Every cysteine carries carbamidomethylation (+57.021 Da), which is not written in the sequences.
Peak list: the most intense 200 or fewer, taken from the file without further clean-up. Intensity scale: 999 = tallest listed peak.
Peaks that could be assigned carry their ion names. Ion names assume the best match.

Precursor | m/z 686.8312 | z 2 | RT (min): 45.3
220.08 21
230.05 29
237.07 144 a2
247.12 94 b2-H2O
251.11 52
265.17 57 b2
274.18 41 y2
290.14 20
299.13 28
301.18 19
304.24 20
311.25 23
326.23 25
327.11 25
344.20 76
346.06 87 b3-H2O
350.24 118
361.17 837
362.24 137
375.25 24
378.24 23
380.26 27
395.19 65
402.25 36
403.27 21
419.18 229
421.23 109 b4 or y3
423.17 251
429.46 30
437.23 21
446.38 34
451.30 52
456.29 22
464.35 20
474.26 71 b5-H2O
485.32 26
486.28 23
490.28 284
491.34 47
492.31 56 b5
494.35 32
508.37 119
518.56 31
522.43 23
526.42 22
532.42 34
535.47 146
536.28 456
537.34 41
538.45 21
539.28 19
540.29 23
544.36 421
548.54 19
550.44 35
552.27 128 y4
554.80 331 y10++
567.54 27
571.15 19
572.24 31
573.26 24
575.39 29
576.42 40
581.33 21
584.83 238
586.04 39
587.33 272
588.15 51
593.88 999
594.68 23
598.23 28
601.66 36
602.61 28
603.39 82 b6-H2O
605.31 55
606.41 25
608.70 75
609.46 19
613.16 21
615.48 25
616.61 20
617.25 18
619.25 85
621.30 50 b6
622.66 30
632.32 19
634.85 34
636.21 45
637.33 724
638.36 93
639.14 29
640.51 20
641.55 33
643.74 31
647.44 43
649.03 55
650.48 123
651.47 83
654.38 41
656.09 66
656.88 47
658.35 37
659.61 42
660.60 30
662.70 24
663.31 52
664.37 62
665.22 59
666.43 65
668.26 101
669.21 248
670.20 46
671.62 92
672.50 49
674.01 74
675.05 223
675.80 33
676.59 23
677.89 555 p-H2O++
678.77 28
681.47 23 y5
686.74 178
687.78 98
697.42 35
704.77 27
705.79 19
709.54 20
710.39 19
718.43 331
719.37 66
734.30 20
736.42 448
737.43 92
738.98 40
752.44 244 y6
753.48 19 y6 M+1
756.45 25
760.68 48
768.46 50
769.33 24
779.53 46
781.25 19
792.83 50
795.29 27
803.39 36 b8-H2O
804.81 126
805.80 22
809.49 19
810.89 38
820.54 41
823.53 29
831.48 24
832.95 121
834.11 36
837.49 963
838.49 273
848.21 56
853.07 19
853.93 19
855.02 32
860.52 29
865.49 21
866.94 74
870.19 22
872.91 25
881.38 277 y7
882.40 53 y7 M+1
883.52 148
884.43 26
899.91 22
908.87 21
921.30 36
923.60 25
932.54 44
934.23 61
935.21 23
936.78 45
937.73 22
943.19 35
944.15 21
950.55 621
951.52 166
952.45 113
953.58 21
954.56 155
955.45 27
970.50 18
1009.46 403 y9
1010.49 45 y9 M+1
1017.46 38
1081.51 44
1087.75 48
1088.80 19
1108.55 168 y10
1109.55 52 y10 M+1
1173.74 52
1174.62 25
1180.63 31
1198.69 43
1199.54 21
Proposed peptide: YTVGAEAEMFVR - 99%
Mods: none
Elemental formula: C61H93N15O19S
Precursor mass error: -1.0 ppm
Share of listed intensity explained: 17%
Backbone bonds with an ion: 7 of 11
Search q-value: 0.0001
Protein: Dihydrolipoamide acetyltransferase component of pyruvate dehydrogenase complex (Tb10.6k15.3080, Q38AK7)
Position in protein: 406-417

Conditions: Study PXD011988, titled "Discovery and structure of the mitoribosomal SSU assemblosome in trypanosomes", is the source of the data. Sample from Trypanosoma brucei brucei TREU927. The sample: strain: TREU927; material: affinity-purified mitoribosomal small subunit assembly intermediate. The digestion used trypsin. Spectra from LTQ Orbitrap Elite. Low-resolution MS/MS; allow 0.5 m/z on fragment masses.